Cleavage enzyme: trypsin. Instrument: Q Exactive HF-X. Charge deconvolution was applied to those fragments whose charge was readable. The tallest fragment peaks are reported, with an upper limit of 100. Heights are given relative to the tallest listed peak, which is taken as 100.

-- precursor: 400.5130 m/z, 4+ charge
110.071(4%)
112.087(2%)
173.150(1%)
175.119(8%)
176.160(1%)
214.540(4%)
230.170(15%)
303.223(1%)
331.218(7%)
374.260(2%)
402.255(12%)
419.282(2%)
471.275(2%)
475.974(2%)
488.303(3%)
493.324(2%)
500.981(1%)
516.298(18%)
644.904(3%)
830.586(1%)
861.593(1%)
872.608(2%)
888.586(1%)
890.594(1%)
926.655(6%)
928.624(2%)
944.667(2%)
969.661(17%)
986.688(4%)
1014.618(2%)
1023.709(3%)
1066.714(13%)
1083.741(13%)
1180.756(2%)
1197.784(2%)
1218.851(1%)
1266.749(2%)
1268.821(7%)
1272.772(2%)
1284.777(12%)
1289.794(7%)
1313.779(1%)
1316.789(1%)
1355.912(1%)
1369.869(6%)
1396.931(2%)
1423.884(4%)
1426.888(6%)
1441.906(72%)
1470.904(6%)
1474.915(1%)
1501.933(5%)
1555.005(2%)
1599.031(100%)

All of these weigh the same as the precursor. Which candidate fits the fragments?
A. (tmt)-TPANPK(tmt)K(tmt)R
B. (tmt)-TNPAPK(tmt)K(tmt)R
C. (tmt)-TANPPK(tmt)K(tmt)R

C, namely (tmt)-TANPPK(tmt)K(tmt)R.

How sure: 0.99
Labelled peaks:
- Imm-R-NH3, 112.09
- y1, 175.12
- intact tag, 230.17
- a1, 303.22
- b1, 331.22
- a2, 374.26
- b2, 402.26
- a3, 488.30
- b3, 516.30
- y3-NH3, 872.61
- y4-NH3, 969.66
- y4, 986.69
- y5-NH3, 1066.71
- y5, 1083.74
- y6-NH3, 1180.76
- y6, 1197.78
- y7, 1268.82
- p, 1599.03